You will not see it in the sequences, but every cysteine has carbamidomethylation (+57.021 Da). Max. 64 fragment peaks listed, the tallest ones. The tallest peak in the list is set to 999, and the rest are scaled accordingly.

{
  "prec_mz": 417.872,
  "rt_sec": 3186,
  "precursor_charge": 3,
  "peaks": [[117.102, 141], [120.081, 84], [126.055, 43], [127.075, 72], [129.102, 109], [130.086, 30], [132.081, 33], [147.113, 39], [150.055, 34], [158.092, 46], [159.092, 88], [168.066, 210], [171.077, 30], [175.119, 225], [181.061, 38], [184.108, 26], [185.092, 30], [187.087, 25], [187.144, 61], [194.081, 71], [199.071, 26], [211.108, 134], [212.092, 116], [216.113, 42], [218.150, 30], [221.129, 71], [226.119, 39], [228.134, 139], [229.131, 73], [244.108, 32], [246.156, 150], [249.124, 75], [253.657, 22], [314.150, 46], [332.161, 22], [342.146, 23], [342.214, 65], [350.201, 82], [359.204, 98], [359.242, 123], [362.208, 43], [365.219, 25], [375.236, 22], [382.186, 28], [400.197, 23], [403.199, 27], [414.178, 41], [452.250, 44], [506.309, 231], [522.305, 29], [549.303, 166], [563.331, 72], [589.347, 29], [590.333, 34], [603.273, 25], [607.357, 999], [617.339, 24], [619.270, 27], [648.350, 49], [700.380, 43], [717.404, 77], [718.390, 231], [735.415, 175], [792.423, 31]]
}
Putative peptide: ESGWDKPSFAK (confidence 0.90)
Modifications: none | Backbone bonds with an ion: 6 of 10 | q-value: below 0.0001 | From protein: Probable acyl-CoA dehydrogenase FadE10 (fadE10, P9WQF7) | Organism: Mycobacterium tuberculosis | Measured neutral mass: 1250.594 Da | Order not shown by the fragments: E1-W4, D5-K6
Matched peaks: y5 at 549.303; y1-H2O at 129.102; imm W at 159.092; imm F at 120.081; y4 at 452.250; y1 at 147.113; y7 at 792.423; y1-NH3 at 130.086; y2 at 218.150; b2-H2O at 199.071; y3 at 365.219
Another precursor seems to contribute: VQTFLAR, charge 2, m/z 417.75; its peaks: y1 at 175.119; b2 at 228.134; y2 at 246.156; y3 at 359.242; y4 at 506.309; y5 at 607.357; y6 at 735.415

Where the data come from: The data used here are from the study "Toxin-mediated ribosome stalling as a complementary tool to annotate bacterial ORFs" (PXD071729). The sample originates from Mycobacterium tuberculosis H37Rv. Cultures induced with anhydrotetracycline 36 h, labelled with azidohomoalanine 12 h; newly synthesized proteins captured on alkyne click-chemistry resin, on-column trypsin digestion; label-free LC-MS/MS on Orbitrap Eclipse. Protease: trypsin. The instrument used was Orbitrap Eclipse.